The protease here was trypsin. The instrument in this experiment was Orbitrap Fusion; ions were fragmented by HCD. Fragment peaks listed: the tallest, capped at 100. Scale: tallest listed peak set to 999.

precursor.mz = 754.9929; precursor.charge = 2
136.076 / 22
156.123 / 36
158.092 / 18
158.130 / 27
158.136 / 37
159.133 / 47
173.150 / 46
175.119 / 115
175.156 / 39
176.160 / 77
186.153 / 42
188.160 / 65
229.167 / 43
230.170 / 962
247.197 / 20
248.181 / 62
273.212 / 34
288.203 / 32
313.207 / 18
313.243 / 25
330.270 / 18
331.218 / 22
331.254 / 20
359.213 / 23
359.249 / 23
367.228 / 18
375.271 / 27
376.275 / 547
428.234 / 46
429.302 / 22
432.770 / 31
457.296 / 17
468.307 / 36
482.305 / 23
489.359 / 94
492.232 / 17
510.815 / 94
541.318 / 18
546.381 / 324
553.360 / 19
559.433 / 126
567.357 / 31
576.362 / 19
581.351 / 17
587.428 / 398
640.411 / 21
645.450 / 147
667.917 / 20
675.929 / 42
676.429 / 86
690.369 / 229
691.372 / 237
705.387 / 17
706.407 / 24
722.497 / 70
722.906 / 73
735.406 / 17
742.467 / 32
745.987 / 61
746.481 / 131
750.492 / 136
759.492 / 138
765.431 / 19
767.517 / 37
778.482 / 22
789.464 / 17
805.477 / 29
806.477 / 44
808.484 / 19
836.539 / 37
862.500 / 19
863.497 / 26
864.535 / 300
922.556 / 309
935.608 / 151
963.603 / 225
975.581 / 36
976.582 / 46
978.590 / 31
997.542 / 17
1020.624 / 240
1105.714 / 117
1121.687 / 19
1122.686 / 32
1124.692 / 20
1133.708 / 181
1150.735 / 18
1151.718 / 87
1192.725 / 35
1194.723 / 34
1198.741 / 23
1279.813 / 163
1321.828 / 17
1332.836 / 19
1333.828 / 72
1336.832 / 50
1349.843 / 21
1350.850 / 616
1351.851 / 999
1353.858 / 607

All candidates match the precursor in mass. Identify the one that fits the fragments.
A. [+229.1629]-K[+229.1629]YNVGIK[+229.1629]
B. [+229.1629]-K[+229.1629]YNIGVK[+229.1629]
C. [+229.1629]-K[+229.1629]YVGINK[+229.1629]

A, that is, [+229.1629]-K[+229.1629]YNVGIK[+229.1629]. b and y ions matched in the spectrum: 15 for A, 9 for B and 7 for C.

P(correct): 0.99
Fragment matches: 136.076 = immonium Y, 230.170 = tag ion, 359.249 = y1-NH3, 376.275 = y1, 482.305 = b4^2, 489.359 = y2, 510.815 = b5^2, 546.381 = y3, 559.433 = a1, 567.357 = b6^2, 587.428 = b1, 645.450 = y4, 722.497 = a2, 742.467 = y5-NH3, 745.987 = p-H2O^2, 746.481 = p-NH3^2, 750.492 = b2, 759.492 = y5, 836.539 = a3, 864.535 = b3, 922.556 = y6, 935.608 = a4, 963.603 = b4, 1020.624 = b5, 1105.714 = a6, 1133.708 = b6